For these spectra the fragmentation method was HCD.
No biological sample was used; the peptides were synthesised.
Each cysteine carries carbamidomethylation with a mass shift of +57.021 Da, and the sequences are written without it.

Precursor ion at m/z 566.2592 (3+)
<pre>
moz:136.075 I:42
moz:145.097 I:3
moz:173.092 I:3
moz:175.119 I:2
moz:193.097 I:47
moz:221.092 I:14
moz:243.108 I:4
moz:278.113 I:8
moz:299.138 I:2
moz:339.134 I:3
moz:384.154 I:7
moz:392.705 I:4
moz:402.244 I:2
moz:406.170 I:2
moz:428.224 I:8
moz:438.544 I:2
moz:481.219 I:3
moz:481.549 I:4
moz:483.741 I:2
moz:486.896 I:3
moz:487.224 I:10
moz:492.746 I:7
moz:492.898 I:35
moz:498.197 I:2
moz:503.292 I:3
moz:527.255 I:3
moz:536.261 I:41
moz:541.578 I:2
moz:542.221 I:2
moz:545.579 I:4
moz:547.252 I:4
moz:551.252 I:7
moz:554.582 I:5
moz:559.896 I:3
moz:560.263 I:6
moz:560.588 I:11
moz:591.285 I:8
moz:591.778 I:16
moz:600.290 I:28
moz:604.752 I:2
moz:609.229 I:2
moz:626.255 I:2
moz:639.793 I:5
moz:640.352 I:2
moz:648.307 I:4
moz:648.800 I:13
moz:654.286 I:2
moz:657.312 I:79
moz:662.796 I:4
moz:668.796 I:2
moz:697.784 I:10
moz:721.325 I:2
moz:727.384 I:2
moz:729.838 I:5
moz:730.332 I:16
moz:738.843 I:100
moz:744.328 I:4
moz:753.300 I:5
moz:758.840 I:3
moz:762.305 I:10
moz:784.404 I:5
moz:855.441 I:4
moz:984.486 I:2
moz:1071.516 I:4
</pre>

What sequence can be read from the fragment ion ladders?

The precursor is at m/z 566.2592, its charge is 3+, and its neutral mass is 1695.756 Da.

y series (read from the C-terminus; start 19.018, water plus a proton):
y1 175.119: +156.101 = R
y3 402.244: +227.125 = tentatively A + R, or L/I + N, or Q + V, order unknown
y4 503.292: +101.048 = T
y5 640.352: +137.060 = H
y6 727.384: +87.032 = S
y7 784.404: +57.020 = G
y8 855.441: +71.037 = A
y9 984.486: +129.045 = E
y10 1071.516: +87.030 = S
Spacing between the final y ion and MH+: 625.25 = residues not identified by this step

b series, read from the N-terminus, beginning at a proton (1.007):
b2 221.092: +220.085 = tentatively G + Y, order unknown
b3 384.154: +163.062 = Y
b4 498.197: +114.043 = N
b5 626.255: +128.058 = Q

Combined: {220.085}YNQSEAGSHT{227.125}R. These steps give only the mass of each gap.

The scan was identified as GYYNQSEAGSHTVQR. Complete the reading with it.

Gap 220.085 -> GY (220.085)
Gap 227.125 -> VQ (227.127)
Whole peptide: calculated 1695.760 Da, measured 1695.756.

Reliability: firm, 99%
Peak assignments:
136.075 → imm. Y
175.119 → y1
193.097 → a2
221.092 → b2
243.108 → NQ internal
278.113 → YN internal
384.154 → b3
392.705 → y7²⁺
402.244 → y3
406.170 → YNQ internal
428.224 → y8²⁺
438.544 → y12³⁺
483.741 → y9-H2O²⁺
492.746 → y9²⁺
492.898 → y13³⁺
498.197 → b4
503.292 → y4
527.255 → y10-H2O²⁺
536.261 → y10²⁺
547.252 → y14³⁺
560.588 → precursor-NH3³⁺
591.285 → y11-H2O²⁺
591.778 → y11-NH3²⁺
600.290 → y11²⁺
609.229 → b5-NH3
626.255 → b5
640.352 → y5
648.307 → y12-H2O²⁺
648.800 → y12-NH3²⁺
657.312 → y12²⁺
727.384 → y6
729.838 → y13-H2O²⁺
730.332 → y13-NH3²⁺
738.843 → y13²⁺
784.404 → y7
855.441 → y8
984.486 → y9
1071.516 → y10